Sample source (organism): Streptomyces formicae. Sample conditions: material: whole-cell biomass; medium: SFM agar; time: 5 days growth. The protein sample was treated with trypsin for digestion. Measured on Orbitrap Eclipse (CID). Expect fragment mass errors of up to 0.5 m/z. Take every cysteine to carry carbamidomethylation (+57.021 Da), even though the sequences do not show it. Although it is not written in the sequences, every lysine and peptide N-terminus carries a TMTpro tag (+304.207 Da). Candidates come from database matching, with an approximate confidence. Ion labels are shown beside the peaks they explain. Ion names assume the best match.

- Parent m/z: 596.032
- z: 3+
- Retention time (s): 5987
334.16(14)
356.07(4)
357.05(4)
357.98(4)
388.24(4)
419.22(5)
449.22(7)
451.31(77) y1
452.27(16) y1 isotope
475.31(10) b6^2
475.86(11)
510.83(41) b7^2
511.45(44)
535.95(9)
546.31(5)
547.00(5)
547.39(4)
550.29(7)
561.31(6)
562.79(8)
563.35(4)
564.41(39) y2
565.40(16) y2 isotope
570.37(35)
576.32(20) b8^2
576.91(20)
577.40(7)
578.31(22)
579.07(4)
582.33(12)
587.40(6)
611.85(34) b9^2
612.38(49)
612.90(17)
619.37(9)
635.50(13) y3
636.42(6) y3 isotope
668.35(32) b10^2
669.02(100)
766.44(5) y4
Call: ISM(ox)ALLAMAIK - 99%
Mods: oxidation on M3; Matched intensity: 42%; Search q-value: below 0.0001; Observed mass: 1785.074 Da; Order not fixed by the main ion series: I1-L6